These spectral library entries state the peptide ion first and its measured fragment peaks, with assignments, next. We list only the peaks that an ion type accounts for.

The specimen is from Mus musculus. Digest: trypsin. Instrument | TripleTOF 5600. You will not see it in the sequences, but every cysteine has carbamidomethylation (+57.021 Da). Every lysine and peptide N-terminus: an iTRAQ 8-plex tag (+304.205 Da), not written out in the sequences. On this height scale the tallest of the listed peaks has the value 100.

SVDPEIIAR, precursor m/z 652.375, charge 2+
158.0936;7 <y1-NH3>,175.1200;18 <y1>
305.2141;6 <intact tag>,392.2502;7 <b1>
472.3262;18 <y4>,606.3335;26 <b3>
681.3890;7 <y6-NH3>,698.4212;100 <y6>
832.4412;10 <b5>
Chance of being right: 0.98

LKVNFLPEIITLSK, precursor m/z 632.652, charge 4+
418.3024;21 <b1>,451.3117;70 <y1>
538.3458;100 <y2>,651.4385;25 <y3>
662.4246;61 <b6++>,752.4783;54 <y4>
775.4750;79 <b8++>,832.0209;29 <b9++>
850.5914;34 <b2>,865.5655;12 <y5>
1063.7101;14 <b4>,1210.7645;61 <b5>
1323.8805;51 <b6>
Chance of being right: 0.99

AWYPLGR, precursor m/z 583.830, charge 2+
136.0756;4 <Y immonium>,158.0912;5 <y1-NH3>
175.1190;16 <y1>,215.1145;5 <y2-NH3>
232.1383;4 <y2>,348.2454;3 <a1>
376.2452;29 <b1>,425.2541;18 <y4-NH3>
442.2744;24 <y4>,534.3348;4 <a2>
562.3201;12 <b2>,588.3149;6 <y5-NH3>
605.3398;14 <y5>,697.3946;4 <a3>
725.3830;14 <b3>,791.4101;23 <y6>
1166.6542;100 <parent>
Chance of being right: 0.98

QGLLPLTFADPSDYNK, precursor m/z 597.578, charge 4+
136.0753;43 <Y immonium>,183.1493;28 <LP-CO internal>
211.1413;16 <LP internal>,221.1255;18 <TF-CO internal>
249.1233;11 <TF internal>,284.1197;5 <ADP internal>
294.1813;17 <PLT-H2O internal>,312.1865;12 <PLT internal>
334.1382;5 <FAD internal>,405.2769;5 <a1>
433.2672;35 <b1>,435.1825;9 <TFAD internal>
451.3141;34 <y1>,462.2907;7 <a2>
490.2877;91 <b2>,530.2964;6 <PLTFA internal>
548.3394;8 <y2-NH3>,565.3539;24 <y2>
575.3796;35 <a3>,603.3730;100 <b3>
645.3187;16 <PLTFAD internal>,716.4519;78 <b4>
728.4124;6 <y3>,1027.5360;4 <y6>
Chance of being right: 0.99

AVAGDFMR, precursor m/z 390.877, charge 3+
104.0502;9 <M immonium>,158.0893;37 <y1-NH3>
175.1171;85 <y1>,244.0892;16 <AGD internal>
289.1316;14 <y2-NH3>,306.1595;16 <y2>
320.1212;15 <GDF internal>,348.2491;17 <a1>
376.2472;100 <b1>,436.2006;14 <y3-NH3>
453.2268;43 <y3>,475.3155;25 <b2>
568.2612;13 <y4>,625.2718;34 <y5>
696.3060;27 <y6>
Chance of being right: 0.99